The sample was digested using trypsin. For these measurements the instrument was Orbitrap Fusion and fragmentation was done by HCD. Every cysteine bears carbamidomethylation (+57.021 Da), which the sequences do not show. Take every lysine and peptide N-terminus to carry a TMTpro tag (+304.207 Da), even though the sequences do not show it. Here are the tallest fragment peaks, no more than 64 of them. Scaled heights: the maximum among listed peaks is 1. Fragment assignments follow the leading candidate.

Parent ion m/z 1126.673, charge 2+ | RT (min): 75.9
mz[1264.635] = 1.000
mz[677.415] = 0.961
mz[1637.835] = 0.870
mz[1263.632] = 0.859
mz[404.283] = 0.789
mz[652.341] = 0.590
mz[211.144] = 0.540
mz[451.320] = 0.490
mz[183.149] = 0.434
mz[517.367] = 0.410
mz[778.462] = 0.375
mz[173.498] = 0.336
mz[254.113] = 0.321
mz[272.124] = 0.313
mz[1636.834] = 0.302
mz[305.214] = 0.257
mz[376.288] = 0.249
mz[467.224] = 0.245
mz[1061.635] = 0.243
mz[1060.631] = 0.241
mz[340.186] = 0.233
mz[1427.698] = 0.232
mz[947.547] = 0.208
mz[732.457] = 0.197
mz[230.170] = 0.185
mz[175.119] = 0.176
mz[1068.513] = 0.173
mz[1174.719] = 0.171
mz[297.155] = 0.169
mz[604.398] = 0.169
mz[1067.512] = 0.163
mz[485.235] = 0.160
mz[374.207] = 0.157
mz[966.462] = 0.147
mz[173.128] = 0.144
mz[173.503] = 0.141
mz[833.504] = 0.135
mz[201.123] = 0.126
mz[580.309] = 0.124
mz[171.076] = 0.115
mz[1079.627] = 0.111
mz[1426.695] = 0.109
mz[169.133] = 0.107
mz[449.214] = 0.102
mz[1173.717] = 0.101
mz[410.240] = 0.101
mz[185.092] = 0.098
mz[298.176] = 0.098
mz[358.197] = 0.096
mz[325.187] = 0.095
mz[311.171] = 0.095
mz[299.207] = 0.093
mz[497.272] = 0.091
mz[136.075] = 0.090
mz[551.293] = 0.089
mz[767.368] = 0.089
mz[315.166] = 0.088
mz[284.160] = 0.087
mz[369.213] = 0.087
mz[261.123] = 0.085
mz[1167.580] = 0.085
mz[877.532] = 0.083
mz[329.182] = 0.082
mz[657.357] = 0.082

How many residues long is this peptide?
The peptide has 15 residues.

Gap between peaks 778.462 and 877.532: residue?
A difference of 99.070 is observed; it matches valine (V), residue mass 99.068.

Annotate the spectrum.
y1 = 451.320; y3 = 677.415; y4 = 778.462; y5 = 877.532; y7 = 1079.627; b1 = 404.283; b2 = 517.367; b3 = 604.398; b4 = 732.457; b5 = 833.504; b6 = 947.547; b7 = 1060.631; b8 = 1173.717; a1 = 376.288; int. VTP = 298.176; int. ISQ-H2O = 311.171; int. ISQ = 329.182; tag ion = 305.214; b7+i = 1061.635

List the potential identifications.
VISQTNLITTVTPEK
Certainty: near certain, 99%

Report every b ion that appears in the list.
b1, b2, b3, b4, b5, b6, b7 and b8.

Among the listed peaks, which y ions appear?
y1, y3, y4, y5 and y7.